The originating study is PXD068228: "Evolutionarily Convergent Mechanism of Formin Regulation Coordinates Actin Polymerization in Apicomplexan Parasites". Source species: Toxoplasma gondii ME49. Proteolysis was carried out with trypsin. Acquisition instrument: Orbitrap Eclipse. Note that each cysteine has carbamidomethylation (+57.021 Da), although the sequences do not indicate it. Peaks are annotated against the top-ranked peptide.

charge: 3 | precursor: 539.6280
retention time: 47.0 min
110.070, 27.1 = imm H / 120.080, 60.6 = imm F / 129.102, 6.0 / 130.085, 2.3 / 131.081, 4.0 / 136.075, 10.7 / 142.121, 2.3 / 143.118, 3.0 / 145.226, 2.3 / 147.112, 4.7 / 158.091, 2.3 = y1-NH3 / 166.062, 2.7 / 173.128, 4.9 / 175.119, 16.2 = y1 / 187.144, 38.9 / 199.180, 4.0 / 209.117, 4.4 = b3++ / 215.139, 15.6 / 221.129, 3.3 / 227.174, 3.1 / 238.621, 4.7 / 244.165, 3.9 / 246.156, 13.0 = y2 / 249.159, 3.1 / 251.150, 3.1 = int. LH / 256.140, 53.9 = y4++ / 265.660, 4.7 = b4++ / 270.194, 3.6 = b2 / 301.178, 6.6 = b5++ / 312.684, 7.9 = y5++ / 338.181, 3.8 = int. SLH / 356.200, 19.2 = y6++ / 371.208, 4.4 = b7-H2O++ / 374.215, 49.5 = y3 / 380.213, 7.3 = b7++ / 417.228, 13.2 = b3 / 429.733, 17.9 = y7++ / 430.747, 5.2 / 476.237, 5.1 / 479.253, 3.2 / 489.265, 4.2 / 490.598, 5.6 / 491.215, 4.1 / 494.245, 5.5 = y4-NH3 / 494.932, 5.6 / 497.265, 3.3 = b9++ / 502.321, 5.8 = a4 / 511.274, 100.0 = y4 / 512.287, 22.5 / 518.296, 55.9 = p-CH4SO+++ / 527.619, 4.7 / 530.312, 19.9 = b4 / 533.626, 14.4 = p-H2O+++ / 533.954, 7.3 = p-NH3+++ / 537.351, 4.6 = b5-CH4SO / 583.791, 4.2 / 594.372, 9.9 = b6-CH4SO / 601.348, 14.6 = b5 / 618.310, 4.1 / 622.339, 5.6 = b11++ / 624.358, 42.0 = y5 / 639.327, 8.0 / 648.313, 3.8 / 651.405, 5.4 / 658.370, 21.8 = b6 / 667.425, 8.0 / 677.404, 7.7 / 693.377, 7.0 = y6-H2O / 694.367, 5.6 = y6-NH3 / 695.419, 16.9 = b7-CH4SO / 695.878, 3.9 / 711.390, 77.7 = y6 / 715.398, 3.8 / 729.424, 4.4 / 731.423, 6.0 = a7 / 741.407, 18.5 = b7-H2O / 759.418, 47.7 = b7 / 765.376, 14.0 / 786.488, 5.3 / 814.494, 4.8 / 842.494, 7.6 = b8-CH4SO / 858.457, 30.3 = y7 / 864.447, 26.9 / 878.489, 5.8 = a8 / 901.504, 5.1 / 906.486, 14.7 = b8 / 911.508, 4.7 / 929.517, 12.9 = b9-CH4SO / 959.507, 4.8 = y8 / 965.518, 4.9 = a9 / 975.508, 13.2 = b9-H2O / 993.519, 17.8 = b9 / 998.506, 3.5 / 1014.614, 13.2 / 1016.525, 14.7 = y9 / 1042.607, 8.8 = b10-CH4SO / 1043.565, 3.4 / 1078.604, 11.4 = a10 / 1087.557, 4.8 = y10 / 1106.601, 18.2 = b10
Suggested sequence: RLM(+15.99)LAGTFSLHQAR
Probability: 0.99
Modifications: oxidation on M3
Elemental formula: C70H117N23O19S
Calculated mass: 1615.8617 Da
Intensity explained: 76%
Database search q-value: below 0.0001
Source protein: Formin FRM1 (FRM1, S8F5G6)
Residues whose order the peaks leave open: R1-L2
Another precursor seems to contribute: TIVFEDVQK (2+, m/z 539.79): y1 (147.112), b2 (215.139), y4 (489.265), y5 (618.310), y6 (765.376), y7 (864.447)